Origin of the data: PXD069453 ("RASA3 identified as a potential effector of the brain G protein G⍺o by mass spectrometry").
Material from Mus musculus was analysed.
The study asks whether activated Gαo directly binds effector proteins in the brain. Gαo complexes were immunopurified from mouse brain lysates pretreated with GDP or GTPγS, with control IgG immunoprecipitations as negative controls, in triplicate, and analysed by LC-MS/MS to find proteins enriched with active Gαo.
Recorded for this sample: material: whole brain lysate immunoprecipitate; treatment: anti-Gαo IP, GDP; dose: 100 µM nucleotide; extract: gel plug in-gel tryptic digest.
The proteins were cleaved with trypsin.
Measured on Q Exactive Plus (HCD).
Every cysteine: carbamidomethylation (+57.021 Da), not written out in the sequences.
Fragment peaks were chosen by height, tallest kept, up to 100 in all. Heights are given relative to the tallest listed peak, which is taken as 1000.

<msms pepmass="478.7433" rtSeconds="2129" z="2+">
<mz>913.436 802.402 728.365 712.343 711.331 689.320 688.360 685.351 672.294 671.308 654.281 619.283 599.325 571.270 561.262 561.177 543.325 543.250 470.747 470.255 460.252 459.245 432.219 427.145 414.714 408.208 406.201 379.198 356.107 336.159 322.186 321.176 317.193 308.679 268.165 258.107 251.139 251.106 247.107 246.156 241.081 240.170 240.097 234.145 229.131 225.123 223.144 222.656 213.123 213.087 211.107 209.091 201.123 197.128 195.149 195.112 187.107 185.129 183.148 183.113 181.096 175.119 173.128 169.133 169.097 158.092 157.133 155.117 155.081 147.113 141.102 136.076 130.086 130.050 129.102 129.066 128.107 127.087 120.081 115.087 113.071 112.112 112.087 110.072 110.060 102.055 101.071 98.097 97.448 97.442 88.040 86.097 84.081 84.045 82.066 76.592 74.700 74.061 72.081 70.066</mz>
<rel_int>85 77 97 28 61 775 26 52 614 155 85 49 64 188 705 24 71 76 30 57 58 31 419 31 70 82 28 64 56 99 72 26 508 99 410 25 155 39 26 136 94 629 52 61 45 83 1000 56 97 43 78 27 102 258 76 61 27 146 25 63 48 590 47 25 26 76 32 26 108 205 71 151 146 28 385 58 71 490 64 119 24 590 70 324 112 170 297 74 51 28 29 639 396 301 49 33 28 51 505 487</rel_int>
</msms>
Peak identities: y1 +R at 175.12, y2 +A at 246.16, y3 +A at 317.19, y4 +D at 432.22, y5 +E at 561.26, y6 +Q at 689.32, y7 +L at 802.40, b1 +(+26)-Q at 155.08, b2 +L at 268.17, b6 at 711.33, y1-NH3 at 158.09, y2-NH3 at 229.13, y5-H2O at 543.25, y6-H2O at 671.31, y6-NH3 at 672.29, y6-H2O++ at 336.16, b2-NH3 at 251.14, b3-NH3 at 379.20, a1 at 127.09, a2 at 240.17, QE-H2O internal at 240.10, QE internal at 258.11, imm(E-H2O) at 84.05, imm(L/I) at 86.10, imm(D) at 88.04, imm(Q) at 101.07, imm(E) at 102.06, imm(R-NH3) at 112.09
Match: (+26)-QLQEDAAR [good]
Monoisotopic mass: 955.4723 Da
Share of listed intensity explained: 49%
Bond coverage: 7 of 7
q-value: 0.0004
Protein match: Spectrin beta chain, non-erythrocytic 1 (Sptbn1, Q62261)
Location: 1862-1869
Taxon: Mus musculus
Measured neutral mass: 955.472 Da
Order not shown by the fragments: none